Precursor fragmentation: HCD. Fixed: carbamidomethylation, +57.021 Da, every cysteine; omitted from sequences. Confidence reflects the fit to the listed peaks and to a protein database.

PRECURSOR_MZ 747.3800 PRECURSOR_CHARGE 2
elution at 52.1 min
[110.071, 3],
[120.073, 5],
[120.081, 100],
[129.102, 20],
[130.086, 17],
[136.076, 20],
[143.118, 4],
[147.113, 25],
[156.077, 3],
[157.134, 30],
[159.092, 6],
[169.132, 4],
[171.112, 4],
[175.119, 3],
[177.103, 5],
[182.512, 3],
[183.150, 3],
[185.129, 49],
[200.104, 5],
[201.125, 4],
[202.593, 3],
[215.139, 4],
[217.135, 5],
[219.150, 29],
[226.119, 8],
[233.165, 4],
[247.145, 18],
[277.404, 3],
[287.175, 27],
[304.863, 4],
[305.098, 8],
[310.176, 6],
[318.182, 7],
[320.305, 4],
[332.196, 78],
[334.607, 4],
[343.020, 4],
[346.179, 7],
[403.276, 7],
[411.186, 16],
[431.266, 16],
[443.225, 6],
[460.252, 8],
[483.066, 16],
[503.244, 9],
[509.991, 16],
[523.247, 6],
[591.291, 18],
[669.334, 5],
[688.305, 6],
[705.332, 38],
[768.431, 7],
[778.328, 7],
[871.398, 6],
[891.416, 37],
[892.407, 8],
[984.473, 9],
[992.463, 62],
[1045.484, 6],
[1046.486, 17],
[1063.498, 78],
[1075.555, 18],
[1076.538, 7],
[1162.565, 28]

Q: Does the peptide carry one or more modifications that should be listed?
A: No modification to report.

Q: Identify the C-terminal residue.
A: Lysine, written K.

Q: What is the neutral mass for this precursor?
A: By the relation M = (m/z − 1.00728) × 2, M is 1492.745 Da.

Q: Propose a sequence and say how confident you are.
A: ALFVATWNMQGQK
How sure: 99%

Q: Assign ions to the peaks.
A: y1 +K at 147.113, y4 +QGQ at 460.252, y5 +M at 591.291, y6 +N at 705.332, y7 +W at 891.416, y8 +T at 992.463, y9 +A at 1063.498, b2 +AL at 185.129, b3 +F at 332.196, b4 +V at 431.266, b10 at 1162.565, y1-H2O at 129.102, y1-NH3 at 130.086, y4-NH3 at 443.225, y6-NH3 at 688.305, y9-H2O at 1045.484, y9-H2O^2+ at 523.247, a2 at 157.134, internal VA-CO at 143.118, internal VA at 171.112, internal FV-CO at 219.150, internal FV at 247.145, internal FVA at 318.182, Imm-F at 120.081, Imm-W at 159.092

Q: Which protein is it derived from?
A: Phosphatidylinositol polyphosphate 5-phosphatase type IV (INPP5E, Q9NRR6), residues 300 to 312.

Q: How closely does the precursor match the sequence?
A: The calculated value is m/z 747.3821, and the resulting error is -2.8 ppm.

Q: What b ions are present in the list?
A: b2, b3, b4 and b10.

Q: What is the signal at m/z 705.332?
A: The peak at m/z 705.332 is y6: the last 6 residues (NMQGQK), charge 1+.